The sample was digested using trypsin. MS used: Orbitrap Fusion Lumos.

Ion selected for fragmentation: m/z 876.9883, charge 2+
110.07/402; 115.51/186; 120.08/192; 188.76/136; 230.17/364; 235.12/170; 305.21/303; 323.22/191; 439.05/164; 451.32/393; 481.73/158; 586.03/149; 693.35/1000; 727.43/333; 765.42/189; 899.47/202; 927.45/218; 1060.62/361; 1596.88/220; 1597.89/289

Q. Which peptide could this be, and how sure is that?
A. [+304.2071]-WSDPHVFEK[+304.2071], probability 0.95

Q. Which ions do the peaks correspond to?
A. 451.32 -> y1 | 727.43 -> y3 | 1060.62 -> y6 | 693.35 -> b3 | 927.45 -> b5 | 899.47 -> a5 | 235.12 -> int(PH) | 110.07 -> H immonium | 120.08 -> F immonium | 305.21 -> whole tag